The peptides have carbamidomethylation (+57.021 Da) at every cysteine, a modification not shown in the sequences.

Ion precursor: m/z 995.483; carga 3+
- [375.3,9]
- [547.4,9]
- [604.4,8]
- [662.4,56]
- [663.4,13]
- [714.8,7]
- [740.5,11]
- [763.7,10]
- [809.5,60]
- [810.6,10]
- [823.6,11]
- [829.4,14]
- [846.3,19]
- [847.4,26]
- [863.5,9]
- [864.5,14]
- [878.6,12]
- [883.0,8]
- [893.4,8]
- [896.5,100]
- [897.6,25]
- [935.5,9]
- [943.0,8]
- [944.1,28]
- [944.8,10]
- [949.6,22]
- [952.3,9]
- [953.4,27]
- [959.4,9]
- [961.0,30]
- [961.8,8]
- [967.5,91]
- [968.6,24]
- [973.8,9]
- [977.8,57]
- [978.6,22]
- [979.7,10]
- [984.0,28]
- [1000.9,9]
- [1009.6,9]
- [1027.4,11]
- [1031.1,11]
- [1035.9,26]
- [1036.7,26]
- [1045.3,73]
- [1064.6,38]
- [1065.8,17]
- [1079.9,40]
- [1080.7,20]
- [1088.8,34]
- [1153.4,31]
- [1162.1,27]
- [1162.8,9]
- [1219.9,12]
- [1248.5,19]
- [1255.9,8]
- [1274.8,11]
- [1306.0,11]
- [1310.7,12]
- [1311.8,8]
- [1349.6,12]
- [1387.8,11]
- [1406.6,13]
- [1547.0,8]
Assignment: ATYGNHSLGYPILGTEETLASFN(deam)GDSLR - 90%
Molecular formula: C131H198N34O46
Backbone bonds with an ion: 12 of 27
From protein: Uncharacterized zinc protease YmxG (ymxG, Q04805)
Location: 145-172
Protein's organism: Bacillus subtilis
Observed mass: 2983.427 Da
Residues whose order the peaks leave open: A1-Y10, P11-I12, G14-E16, E17-T18, S26-R28
Fragment ions: y3 at 375.3, y5 at 547.4, y6 at 662.4, y6 M+1 at 663.4, y7 at 809.5, y7 M+1 at 810.6, y8 at 896.5, y8 M+1 at 897.6, b18-H2O++ at 944.1, y9-H2O at 949.6, b18++ at 953.4, y18++ at 961.0, y9 at 967.5, y9 M+1 at 968.6, b19++ at 1009.6, b20++ at 1045.3, b10 at 1064.6, b21-H2O++ at 1079.9, b21++ at 1088.8, b22-H2O++ at 1153.4, b22++ or y22-H2O++ at 1162.1, b23++ at 1219.9, b24++ at 1248.5, b12 at 1274.8, b25++ at 1306.0, y12 at 1310.7, y12 M+1 at 1311.8, b13 at 1387.8

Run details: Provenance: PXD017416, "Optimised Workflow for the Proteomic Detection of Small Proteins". The sample was sourced from Bacillus subtilis subsp. subtilis str. 168. The sample: strain: 168 trp+; material: cells; extract: trypsin digest; method: LTQ Orbitrap Elite, CID. Peptides were generated by digestion with trypsin. Ions fragmented via CID. Fragment tolerance: 0.5 m/z.